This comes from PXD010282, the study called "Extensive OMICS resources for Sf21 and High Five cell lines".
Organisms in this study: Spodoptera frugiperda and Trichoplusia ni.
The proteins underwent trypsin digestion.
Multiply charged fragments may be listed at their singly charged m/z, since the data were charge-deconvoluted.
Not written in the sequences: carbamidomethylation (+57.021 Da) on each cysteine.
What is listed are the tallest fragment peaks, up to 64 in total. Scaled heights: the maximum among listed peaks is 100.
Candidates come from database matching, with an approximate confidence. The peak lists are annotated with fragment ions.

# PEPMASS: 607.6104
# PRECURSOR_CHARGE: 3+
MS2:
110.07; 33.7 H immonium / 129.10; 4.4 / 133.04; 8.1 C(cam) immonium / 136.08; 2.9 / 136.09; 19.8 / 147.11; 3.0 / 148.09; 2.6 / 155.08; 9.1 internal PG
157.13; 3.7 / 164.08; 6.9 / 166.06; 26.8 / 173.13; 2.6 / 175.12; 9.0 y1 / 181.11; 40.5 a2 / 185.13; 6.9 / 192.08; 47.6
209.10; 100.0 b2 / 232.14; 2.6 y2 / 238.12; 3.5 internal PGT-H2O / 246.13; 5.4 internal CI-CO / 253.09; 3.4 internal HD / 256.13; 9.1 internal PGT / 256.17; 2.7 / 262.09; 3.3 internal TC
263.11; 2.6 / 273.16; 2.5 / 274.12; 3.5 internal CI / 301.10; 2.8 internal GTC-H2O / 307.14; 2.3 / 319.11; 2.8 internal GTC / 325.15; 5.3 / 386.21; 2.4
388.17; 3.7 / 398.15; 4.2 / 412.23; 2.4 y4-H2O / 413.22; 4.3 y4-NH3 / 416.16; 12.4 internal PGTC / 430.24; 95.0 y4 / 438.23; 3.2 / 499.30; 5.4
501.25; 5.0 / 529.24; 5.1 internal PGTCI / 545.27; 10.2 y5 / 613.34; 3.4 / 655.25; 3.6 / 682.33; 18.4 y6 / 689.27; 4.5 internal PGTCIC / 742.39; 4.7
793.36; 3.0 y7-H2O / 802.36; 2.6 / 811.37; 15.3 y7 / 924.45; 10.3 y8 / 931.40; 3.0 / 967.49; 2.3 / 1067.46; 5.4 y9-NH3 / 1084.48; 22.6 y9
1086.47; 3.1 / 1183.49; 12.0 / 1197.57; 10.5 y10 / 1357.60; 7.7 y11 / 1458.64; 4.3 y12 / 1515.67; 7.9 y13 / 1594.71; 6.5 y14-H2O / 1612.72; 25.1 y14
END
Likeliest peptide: AHPGTCICIEHDPTGR (confidence 0.99)
Formula: C74H117N25O25S2
Calculated monoisotopic mass: 1819.8094 Da
Mass error: -0.0 ppm
Measured neutral mass: 1819.809 Da